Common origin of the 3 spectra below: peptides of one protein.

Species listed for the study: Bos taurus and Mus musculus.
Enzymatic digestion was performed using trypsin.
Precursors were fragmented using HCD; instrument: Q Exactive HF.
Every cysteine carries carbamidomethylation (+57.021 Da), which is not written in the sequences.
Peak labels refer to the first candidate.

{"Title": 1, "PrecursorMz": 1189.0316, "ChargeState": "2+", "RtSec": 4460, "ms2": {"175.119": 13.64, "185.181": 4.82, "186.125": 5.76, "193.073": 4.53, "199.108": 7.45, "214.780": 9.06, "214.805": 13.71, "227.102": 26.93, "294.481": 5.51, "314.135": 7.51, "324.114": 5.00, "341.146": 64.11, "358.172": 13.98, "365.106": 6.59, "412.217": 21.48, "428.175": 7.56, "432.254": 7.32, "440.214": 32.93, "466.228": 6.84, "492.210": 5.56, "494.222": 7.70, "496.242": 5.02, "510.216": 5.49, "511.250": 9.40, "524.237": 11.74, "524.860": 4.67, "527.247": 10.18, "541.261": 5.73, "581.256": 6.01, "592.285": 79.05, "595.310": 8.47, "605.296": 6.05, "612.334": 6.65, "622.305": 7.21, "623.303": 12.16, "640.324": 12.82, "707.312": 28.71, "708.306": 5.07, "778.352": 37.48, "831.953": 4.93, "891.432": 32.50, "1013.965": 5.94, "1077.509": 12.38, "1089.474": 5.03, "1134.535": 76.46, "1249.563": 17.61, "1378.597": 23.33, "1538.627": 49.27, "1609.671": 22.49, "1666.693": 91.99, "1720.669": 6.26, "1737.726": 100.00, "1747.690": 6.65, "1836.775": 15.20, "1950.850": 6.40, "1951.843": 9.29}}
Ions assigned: y(1) +R at 175.119, y(4) +GSL at 432.254, y(5) +C at 592.285, y(6) +D at 707.312, y(7) +A at 778.352, y(8) +L at 891.432, y(9) +W at 1077.509, y(10) +G at 1134.535, y(11) +D at 1249.563, y(12) +E at 1378.597, y(13) +C at 1538.627, y(14) +A at 1609.671, y(15) +G at 1666.693, y(16) +A at 1737.726, y(17) +V at 1836.775, y(18) +N at 1950.850, b(5) at 541.261, b(6) +V at 640.324, b(5)-NH3 at 524.237, b(6)-NH3 at 623.303, a(6) at 612.334, internal PE-CO at 199.108, internal PE at 227.102, internal SPE at 314.135, internal PEN at 341.146, internal SPEN at 428.175, internal PENV at 440.214, internal PENVA at 511.250, y(18) iso1 at 1951.843
Peptide call: LSPENVAGACEDGWLADCGSLR [almost certain, 99%]

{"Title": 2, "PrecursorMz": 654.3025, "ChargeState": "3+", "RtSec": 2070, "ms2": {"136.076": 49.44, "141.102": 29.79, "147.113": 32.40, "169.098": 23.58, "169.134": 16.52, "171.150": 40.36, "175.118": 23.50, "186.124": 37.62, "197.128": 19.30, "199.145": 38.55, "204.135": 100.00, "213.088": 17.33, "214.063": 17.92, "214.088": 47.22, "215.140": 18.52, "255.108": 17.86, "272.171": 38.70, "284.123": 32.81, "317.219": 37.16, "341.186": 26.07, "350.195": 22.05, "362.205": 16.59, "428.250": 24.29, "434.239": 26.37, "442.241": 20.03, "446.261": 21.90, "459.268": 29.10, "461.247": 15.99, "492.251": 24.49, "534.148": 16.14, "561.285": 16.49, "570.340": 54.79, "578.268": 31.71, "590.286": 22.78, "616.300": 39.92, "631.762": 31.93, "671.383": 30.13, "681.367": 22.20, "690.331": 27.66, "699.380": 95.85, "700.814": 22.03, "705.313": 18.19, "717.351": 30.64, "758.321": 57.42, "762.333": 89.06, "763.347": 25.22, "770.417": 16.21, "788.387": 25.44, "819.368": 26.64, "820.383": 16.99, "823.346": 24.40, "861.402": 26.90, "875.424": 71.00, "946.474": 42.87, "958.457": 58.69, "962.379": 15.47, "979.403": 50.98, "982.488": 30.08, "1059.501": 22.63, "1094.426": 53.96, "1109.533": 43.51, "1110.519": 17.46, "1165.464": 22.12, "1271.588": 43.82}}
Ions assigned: y(1) +K at 147.113, y(2) +G at 204.135, y(3) +L at 317.219, y(4) +E at 446.261, y(5) +D at 561.285, y(6) +E at 690.331, y(7) +E at 819.368, y(8) +C at 979.403, y(9) +D at 1094.426, y(10) +A at 1165.464, y(11)++ +P at 631.762, b(4) at 442.241, b(5) +K at 570.340, b(6) +E at 699.380, b(6)++ at 350.195, b(8)++ +PA at 434.239, b(9) +D at 982.488, b(11) +CE at 1271.588, b(12)++ +E at 700.814, b(13)++ +D at 758.321, y(2)-H2O at 186.124, y(4)-H2O at 428.250, y(8)-NH3 at 962.379, b(2)-NH3 at 255.108, b(6)-H2O at 681.367, b(6)-H2O++ at 341.186, a(6) at 671.383, internal PA-CO at 141.102, internal PA at 169.098, internal PAD at 284.123, internal DCEE at 534.148
Peptide call: DRLGKEPADCEEDELGK [almost certain, 99%]

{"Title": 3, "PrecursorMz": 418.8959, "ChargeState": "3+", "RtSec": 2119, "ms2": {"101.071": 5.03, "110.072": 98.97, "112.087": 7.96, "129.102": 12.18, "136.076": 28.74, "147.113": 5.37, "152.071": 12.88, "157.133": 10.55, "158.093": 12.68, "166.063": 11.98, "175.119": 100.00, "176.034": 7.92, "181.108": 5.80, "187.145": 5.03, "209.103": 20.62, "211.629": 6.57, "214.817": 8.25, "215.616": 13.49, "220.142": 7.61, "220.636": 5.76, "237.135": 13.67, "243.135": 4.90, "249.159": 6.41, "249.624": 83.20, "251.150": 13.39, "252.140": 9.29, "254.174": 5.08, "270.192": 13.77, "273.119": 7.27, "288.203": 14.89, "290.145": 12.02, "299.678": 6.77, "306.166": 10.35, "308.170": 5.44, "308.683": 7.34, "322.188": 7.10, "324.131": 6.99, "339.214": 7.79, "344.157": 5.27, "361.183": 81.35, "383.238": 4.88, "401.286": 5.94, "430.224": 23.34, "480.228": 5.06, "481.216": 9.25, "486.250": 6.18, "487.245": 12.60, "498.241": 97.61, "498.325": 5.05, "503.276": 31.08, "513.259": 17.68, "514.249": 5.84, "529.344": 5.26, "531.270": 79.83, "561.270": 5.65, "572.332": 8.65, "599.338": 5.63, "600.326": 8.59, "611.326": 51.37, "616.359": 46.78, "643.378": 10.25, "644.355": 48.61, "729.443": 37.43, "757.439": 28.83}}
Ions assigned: y(1) +R at 175.119, y(2) +D at 290.145, y(3) +A at 361.183, y(4) +H at 498.241, y(4)++ at 249.624, y(5) +L at 611.326, y(5)++ at 306.166, b(2) +RL at 270.192, b(3) +C at 430.224, b(3)++ at 215.616, b(4) +T at 531.270, b(5) +I at 644.355, b(6) +L at 757.439, y(1)-NH3 at 158.093, y(2)-NH3 at 273.119, y(3)-NH3 at 344.157, y(4)-H2O at 480.228, y(4)-NH3 at 481.216, b(4)-H2O at 513.259, b(4)-NH3 at 514.249, a(4) at 503.276, a(5) at 616.359, a(6) at 729.443, internal HA-CO at 181.108, internal HA at 209.103, internal LH at 251.150, internal LHA at 322.188, internal HAD at 324.131, H immonium at 110.072, R-NH3 immonium at 112.087
Peptide call: RLCTILHADR [almost certain, 99%]

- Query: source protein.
  Rod cGMP-specific 3',5'-cyclic phosphodiesterase subunit beta (Pde6b, P23440, Mus musculus).

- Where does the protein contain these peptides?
  LSPENVAGACEDGWLADCGSLR (27-48), RLCTILHADR (82-91), DRLGKEPADCEEDELGK (471-487).

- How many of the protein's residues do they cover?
  Coverage by residue: 49 of 856 (6%).